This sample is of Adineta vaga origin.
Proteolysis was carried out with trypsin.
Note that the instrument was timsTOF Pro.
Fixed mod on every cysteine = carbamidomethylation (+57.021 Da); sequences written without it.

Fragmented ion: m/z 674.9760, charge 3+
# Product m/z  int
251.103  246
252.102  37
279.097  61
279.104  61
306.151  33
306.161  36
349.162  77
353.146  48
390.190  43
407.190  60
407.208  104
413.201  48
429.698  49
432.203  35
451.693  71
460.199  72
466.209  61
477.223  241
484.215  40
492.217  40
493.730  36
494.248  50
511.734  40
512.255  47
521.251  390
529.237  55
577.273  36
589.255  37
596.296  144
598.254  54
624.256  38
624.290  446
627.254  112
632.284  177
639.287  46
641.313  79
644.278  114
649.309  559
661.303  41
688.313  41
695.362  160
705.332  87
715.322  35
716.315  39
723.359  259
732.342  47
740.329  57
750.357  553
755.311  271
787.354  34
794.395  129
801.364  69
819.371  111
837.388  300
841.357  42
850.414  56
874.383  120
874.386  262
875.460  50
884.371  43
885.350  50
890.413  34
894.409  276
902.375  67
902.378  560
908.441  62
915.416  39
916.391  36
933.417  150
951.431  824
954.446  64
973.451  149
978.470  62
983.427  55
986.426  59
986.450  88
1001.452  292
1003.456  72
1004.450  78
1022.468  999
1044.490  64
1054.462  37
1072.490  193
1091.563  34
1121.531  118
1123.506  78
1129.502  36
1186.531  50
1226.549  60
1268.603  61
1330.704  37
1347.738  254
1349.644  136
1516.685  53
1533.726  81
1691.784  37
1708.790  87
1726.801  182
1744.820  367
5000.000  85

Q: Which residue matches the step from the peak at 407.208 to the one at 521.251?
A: Gap: 114.043 | Match: asparagine (N) | Residue mass: 114.043

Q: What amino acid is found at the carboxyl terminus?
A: The residue is arginine (R).

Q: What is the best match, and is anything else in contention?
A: DYPNHQFVAGGSTQNTMR
ID confidence: confident, 99%

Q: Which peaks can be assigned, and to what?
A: a2 at 251.103; b2 at 279.097; y2 at 306.161; internal PNH at 349.162; y3 at 407.208; b7^2 at 451.693; internal PNHQ at 477.223; b8-H2O^2 at 492.217; y10^2 at 511.734; y4 at 521.251; internal PNHQF at 624.290; b5 at 627.254; y5-NH3 at 632.284; y5 at 649.309; internal PNHQFV at 723.359; y6-H2O at 732.342; y6 at 750.357; b6 at 755.311; y7-H2O at 819.371; y7 at 837.388; a7 at 874.383; b7-H2O at 884.371; b7-NH3 at 885.350; y8 at 894.409; b7 at 902.378; b17-NH3^2 at 916.391; y9-H2O at 933.417; y9 at 951.431; y17^2 at 954.446; a8 at 973.451; b8-H2O at 983.427; b8 at 1001.452; y10-H2O at 1004.450; y10 at 1022.468; a9 at 1044.490; b9 at 1072.490; y11 at 1121.531; b10 at 1129.502; b11 at 1186.531; y12 at 1268.603; y14-NH3 at 1516.685; y14 at 1533.726; y16-H2O at 1726.801; y16 at 1744.820